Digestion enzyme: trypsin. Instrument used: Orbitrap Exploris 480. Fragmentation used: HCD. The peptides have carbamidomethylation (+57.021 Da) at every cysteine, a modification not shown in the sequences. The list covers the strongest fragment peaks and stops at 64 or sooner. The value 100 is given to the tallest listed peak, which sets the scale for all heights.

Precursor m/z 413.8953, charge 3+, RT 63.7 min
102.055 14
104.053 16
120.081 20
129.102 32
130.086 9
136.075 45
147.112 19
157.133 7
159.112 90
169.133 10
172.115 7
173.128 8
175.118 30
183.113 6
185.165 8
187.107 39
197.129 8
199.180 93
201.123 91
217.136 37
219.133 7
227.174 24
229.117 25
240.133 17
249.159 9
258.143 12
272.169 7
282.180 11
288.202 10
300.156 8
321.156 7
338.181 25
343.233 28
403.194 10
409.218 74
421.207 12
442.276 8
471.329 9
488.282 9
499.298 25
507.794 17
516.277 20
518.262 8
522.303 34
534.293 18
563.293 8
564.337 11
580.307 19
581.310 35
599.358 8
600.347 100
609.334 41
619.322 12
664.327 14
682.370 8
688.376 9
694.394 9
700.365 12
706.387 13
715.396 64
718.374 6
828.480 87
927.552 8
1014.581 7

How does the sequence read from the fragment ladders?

Precursor: m/z 413.8953; charge: 3+; neutral mass: 1238.664 Da.

Stepping through the y ions from the C-terminus, beginning from water plus a proton (19.018):
y1 175.118: +156.100 = R
y2 338.181: +163.063 = Y
y3 409.218: +71.037 = A
y4 522.303: +113.085 = L/I
y5 609.334: +87.031 = S
y6 706.387: +97.053 = P
MH+ exceeds the last y ion by 533.28, corresponding to a gap (residues unknown)

b fragments, read from the N-terminus, starting with one proton (1.007):
b2 258.143: +257.136 = a gap that may be A + W, or E + K, or R + T (this step gives no order)
b3 421.207: +163.064 = Y
b4 534.293: +113.086 = L/I
b6 718.374: +184.081 = a gap that may be P + S (this step gives no order)

From these steps alone: (257.136 Da)YLPSLAYR. Read L as L or I.

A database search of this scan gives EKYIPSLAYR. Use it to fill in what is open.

The gap of 257.136 is EK, calculated 257.138.
The whole peptide comes to 1238.666 Da, against 1238.664 measured.

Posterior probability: 99%
Explained peaks:
- y1, 175.118
- y2, 338.181
- y3, 409.218
- y4, 522.303
- y5, 609.334
- y6, 706.387
- b2, 258.143
- b3, 421.207
- b4, 534.293
- b6, 718.374
- y2-NH3, 321.156
- y6-H2O, 688.376
- b2-H2O, 240.133
- b3-H2O, 403.194
- b4-H2O, 516.277
- b6-H2O, 700.365
- a1, 102.055
- Y immonium, 136.075
Another precursor seems to contribute: LLSVIDEKPVK, 3+, precursor 414.25. Ions: y1 147.112, b2 227.174, y3 343.233, y4 471.329, y6 715.396, y7 828.480, y8 927.552, y9 1014.581